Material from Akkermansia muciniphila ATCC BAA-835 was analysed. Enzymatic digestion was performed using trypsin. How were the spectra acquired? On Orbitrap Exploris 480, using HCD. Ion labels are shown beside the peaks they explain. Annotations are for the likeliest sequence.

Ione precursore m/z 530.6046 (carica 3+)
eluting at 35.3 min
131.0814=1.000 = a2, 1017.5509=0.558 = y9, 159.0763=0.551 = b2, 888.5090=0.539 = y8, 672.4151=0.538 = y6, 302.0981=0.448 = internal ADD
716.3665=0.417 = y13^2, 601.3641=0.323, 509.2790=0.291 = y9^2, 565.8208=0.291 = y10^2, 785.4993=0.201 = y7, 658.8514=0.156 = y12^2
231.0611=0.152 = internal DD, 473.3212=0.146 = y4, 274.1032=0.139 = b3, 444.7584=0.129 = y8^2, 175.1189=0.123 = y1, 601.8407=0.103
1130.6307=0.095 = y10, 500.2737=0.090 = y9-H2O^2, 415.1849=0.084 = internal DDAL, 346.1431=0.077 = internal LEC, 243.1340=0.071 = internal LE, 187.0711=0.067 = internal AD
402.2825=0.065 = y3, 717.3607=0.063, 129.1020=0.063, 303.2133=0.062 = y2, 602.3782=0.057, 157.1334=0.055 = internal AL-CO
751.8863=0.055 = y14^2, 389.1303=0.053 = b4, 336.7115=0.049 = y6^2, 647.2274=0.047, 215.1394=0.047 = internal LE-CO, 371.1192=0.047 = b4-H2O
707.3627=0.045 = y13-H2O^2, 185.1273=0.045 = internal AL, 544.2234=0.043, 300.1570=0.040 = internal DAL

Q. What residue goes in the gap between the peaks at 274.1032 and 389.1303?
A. Spacing 115.0271 -> aspartate (D), residue mass 115.0269.

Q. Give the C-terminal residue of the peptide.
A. R (arginine).

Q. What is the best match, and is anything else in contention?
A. SADDALECIAQAVKR
How sure: very strong

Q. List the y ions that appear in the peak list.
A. y1, y2, y3, y4, y6, y7, y8, y9, y10, y12, y13 and y14.

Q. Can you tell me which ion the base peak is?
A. The peak at m/z 131.0814 is a2: the first 2 residues (SA), charge 1+, minus CO.

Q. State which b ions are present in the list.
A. b2, b3 and b4.

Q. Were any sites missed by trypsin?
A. 1 altogether: after K14.